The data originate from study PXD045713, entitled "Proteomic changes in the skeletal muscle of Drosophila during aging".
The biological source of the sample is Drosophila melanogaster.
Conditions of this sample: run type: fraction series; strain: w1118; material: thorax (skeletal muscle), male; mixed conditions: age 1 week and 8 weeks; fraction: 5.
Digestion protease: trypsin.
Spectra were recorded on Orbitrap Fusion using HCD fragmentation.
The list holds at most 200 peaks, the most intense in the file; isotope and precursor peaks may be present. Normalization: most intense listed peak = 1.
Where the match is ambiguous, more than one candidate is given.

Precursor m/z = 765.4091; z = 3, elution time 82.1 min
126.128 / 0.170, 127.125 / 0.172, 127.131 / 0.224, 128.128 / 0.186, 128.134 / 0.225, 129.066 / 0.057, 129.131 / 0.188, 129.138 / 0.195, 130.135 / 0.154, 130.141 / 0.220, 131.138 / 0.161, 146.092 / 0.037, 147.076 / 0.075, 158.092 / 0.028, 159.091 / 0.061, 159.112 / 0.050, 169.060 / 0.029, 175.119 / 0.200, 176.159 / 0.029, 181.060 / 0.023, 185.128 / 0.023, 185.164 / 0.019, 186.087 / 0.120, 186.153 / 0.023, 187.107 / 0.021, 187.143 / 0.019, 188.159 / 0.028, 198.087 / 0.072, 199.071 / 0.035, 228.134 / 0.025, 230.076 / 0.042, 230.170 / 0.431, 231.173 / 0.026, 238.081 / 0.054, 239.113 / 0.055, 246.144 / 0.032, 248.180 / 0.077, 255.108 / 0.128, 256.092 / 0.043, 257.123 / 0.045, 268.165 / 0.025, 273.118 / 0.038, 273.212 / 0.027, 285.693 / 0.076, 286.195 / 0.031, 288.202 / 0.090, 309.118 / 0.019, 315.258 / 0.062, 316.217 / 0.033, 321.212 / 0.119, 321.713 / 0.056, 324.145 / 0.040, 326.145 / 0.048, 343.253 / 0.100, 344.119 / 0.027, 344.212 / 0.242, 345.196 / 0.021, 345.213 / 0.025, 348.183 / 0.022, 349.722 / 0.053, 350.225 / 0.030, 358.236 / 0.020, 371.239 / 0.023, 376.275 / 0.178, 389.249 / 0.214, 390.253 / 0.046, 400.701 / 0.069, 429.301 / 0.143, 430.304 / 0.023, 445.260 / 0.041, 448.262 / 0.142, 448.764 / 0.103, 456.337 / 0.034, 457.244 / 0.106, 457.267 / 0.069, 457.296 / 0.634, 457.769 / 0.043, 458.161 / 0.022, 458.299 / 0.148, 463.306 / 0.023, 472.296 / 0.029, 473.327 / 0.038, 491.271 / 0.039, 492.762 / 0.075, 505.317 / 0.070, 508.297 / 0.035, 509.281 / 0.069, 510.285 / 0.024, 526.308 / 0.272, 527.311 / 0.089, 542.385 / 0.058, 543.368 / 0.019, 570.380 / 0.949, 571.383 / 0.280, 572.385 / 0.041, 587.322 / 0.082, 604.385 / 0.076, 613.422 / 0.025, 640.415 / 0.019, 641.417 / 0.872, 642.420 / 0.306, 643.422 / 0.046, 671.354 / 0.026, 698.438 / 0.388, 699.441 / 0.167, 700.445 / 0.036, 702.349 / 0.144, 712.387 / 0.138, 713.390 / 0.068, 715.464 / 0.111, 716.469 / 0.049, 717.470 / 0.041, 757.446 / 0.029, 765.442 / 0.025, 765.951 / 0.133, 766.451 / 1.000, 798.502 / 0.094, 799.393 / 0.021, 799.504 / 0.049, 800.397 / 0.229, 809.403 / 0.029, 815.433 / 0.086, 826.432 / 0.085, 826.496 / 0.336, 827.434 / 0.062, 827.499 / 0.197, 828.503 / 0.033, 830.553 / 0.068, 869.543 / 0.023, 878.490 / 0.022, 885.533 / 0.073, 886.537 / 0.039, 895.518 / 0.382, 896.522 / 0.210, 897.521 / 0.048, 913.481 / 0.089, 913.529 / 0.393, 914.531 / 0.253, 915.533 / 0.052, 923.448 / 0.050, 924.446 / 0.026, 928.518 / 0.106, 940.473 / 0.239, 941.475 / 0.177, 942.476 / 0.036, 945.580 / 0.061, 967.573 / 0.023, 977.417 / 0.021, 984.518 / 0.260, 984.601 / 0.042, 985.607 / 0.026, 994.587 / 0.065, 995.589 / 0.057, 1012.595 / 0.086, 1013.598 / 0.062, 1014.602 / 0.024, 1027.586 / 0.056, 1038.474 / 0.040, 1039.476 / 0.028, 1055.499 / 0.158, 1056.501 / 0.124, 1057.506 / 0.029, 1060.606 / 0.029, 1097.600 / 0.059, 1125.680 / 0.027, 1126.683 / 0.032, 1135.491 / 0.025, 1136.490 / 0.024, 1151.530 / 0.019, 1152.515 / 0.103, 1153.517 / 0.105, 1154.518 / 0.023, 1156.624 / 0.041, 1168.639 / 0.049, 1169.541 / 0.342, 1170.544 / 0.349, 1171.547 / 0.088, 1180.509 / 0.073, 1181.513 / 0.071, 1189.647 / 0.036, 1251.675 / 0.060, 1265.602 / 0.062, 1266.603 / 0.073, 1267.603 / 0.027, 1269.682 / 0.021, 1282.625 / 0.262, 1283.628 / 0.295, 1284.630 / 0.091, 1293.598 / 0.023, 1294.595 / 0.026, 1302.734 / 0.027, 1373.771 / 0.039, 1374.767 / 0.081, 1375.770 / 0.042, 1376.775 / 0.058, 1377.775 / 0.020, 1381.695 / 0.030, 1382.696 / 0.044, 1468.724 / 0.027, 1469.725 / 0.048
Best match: [+229.1629]-NLLAGQSVLNDNNWHTIR (confident, 99%)
Calculated monoisotopic mass: 2293.2130 Da
Backbone bonds with an ion: 17 of 17
Precursor neutral mass: 2293.205 Da
Order not fixed by the main ion series: none
Fragment matches: reporter 126.128; reporter 127.125; reporter 127.131; reporter 128.128; reporter 128.134; internal AG 129.066; reporter 129.131; reporter 129.138; reporter 130.135; reporter 130.141; reporter 131.138; y1-NH3 158.092; imm W 159.091; internal SV-CO 159.112; y1 175.119; internal LA 185.128; internal GQ 186.087; internal SV 187.107; internal LN 228.134; internal ND 230.076; whole tag 230.170; whole tag isotope 231.173; internal HT 239.113; internal GQS-H2O 255.108; internal AGQ 257.123; internal GQS 273.118; y2 288.202; a1 316.217; internal WH 324.145; internal NDN 344.119; b1 344.212; b1 isotope 345.213; y5-NH3^2 348.183; y3-H2O 371.239; y3 389.249; y3 isotope 390.253; a2 429.301; a2 isotope 430.304; b2 457.296; internal NDNN 458.161; b2 isotope 458.299; y4-H2O 508.297; y4-NH3 509.281; y4-NH3 isotope 510.285; y4 526.308; y4 isotope 527.311; a3 542.385; b3 570.380; b3 isotope 571.383; b3 2nd isotope 572.385; a4 613.422; b4 641.417; b4 isotope 642.420; b4 2nd isotope 643.422; b5 698.438; b5 isotope 699.441; b5 2nd isotope 700.445; y5 712.387; y5 isotope 713.390; a6 798.502; a6 isotope 799.504; y6-NH3 809.403; y6 826.432; b6 826.496; y6 isotope 827.434; b6 isotope 827.499; b6 2nd isotope 828.503; a7 885.533; a7 isotope 886.537; b7-H2O 895.518; b7-H2O isotope 896.522; b7-H2O 2nd isotope 897.521; b7 913.529; b7 isotope 914.531; b7 2nd isotope 915.533; y7-NH3 923.448; y7-NH3 isotope 924.446; y7 940.473; y7 isotope 941.475; y7 2nd isotope 942.476; a8 984.601; a8 isotope 985.607; b8-H2O 994.587; b8-H2O isotope 995.589; b8 1012.595; b8 isotope 1013.598; b8 2nd isotope 1014.602; y8-NH3 1038.474; y8-NH3 isotope 1039.476; y8 1055.499; y8 isotope 1056.501; y8 2nd isotope 1057.506; b9 1125.680; b9 isotope 1126.683; y9-H2O 1151.530; y9-NH3 1152.515; y9-NH3 isotope 1153.517; y9-NH3 2nd isotope 1154.518; y9 1169.541; y9 isotope 1170.544; y9 2nd isotope 1171.547; y10-NH3 1265.602; y10-NH3 isotope 1266.603; y10-NH3 2nd isotope 1267.603; y10 1282.625; y10 isotope 1283.628; y10 2nd isotope 1284.630; y11 1381.695; y11 isotope 1382.696; y12 1468.724